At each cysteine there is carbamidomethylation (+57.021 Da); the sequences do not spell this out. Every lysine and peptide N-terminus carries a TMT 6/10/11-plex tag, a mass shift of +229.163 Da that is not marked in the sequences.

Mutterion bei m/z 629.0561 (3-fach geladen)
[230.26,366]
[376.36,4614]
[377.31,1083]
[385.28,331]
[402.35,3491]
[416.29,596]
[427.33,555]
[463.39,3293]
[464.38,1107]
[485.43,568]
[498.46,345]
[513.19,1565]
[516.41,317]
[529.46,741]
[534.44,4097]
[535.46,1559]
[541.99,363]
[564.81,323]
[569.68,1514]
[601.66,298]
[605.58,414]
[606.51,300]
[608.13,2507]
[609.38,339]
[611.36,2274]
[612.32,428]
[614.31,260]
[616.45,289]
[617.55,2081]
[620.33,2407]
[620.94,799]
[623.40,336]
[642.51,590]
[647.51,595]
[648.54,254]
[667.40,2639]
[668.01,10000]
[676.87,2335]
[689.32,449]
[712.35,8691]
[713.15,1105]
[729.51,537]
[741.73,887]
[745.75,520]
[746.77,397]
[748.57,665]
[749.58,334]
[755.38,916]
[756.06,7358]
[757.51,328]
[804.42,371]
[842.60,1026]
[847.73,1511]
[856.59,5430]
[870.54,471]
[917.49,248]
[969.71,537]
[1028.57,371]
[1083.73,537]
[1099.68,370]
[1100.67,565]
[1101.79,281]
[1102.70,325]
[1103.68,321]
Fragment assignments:
  376.36 y1
  377.31 y1 13C
  427.33 b2-H2O
  463.39 y2
  464.38 y2 13C
  513.19 b8(2+)
  516.41 y3-H2O
  534.44 y3
  535.46 y3 13C
  569.68 b9(2+)
  611.36 b10-H2O(2+) or b10-NH3(2+)
  620.33 b10(2+)
  647.51 y4
  648.54 y4 13C
  667.40 b11-H2O(2+)
  676.87 b11(2+)
  712.35 b12(2+)
  748.57 y5
  749.58 y5 13C
  755.38 b13(2+)
Rank 1: NTPLLGQALTIASK
Match probability: 90%
Lower-ranked matches: none
Elemental formula: C79[13C]8H151N19[15N]2O24
Theoretical neutral mass: 1884.1450 Da
Precursor mass error: +0.8 ppm
Intensity explained: 45%
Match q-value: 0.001

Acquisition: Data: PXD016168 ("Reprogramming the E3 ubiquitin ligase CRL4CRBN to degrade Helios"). The origin of the sample is Homo sapiens. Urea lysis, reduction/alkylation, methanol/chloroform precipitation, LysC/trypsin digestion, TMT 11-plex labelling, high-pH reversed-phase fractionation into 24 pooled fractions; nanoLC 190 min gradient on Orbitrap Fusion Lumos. Recorded for this sample: run type: fraction series; strain: Jurkat; material: cells; health: T-cell acute lymphoblastic leukemia cell line; time: 4 hours; tmt channels: vehicle (DMSO) x3, ALV1 1 µM, ALV2 1 µM; fraction: 21. Cleavage enzyme: trypsin. Spectra were recorded on Orbitrap Fusion Lumos using CID fragmentation. MS2 resolution: low (0.5 m/z tolerance).